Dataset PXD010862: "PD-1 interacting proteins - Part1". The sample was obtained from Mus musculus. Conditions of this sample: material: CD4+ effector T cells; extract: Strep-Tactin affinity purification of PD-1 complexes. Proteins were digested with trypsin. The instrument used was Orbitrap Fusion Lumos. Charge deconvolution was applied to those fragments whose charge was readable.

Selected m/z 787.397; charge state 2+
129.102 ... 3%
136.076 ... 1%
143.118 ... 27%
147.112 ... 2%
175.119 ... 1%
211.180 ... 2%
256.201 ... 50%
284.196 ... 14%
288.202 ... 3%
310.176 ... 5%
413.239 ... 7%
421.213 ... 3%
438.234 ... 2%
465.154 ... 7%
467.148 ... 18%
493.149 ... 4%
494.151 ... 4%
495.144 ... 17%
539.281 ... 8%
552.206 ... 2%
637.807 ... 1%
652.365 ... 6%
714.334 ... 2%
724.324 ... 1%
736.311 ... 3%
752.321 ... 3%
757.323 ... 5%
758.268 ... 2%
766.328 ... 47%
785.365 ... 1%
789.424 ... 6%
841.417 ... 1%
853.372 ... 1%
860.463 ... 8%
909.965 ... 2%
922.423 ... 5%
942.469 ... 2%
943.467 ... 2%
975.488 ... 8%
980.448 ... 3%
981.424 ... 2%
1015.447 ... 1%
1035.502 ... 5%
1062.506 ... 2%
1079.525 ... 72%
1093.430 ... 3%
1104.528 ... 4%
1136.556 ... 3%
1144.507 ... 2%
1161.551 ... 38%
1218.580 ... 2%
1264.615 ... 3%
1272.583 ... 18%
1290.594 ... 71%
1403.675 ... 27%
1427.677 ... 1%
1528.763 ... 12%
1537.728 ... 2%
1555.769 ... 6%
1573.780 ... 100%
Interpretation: (+57.02)-LLEGEDAHLTQYK [85%]
Mods: carbamidomethylation on the N-terminus
Chemical formula: C69H108N18O24
Neutral mass: 1572.779 Da
Residues the ladder does not order: none
Fragment assignments:
129.102 ... 3% y1-H2O
136.076 ... 1% imm Y
143.118 ... 27% a1
147.112 ... 2% y1
175.119 ... 1% ?
211.180 ... 2% ?
256.201 ... 50% a2
284.196 ... 14% b2
288.202 ... 3% ?
310.176 ... 5% y2
413.239 ... 7% b3
421.213 ... 3% ?
438.234 ... 2% y3
465.154 ... 7% ?
467.148 ... 18% ?
493.149 ... 4% ?
494.151 ... 4% ?
495.144 ... 17% ?
539.281 ... 8% y4
552.206 ... 2% ?
637.807 ... 1% ?
652.365 ... 6% y5
714.334 ... 2% b6
724.324 ... 1% ?
736.311 ... 3% ?
752.321 ... 3% ?
757.323 ... 5% ?
758.268 ... 2% ?
766.328 ... 47% ?
785.365 ... 1% b7
789.424 ... 6% y6
841.417 ... 1% ?
853.372 ... 1% ?
860.463 ... 8% y7
909.965 ... 2% ?
922.423 ... 5% b8
942.469 ... 2% ?
943.467 ... 2% ?
975.488 ... 8% y8
980.448 ... 3% ?
981.424 ... 2% ?
1015.447 ... 1% ?
1035.502 ... 5% b9
1062.506 ... 2% ?
1079.525 ... 72% ?
1093.430 ... 3% ?
1104.528 ... 4% y9
1136.556 ... 3% b10
1144.507 ... 2% ?
1161.551 ... 38% y10
1218.580 ... 2% ?
1264.615 ... 3% b11
1272.583 ... 18% y11-H2O
1290.594 ... 71% y11
1403.675 ... 27% y12
1427.677 ... 1% b12
1528.763 ... 12% ?
1537.728 ... 2% ?
1555.769 ... 6% ?
1573.780 ... 100% precursor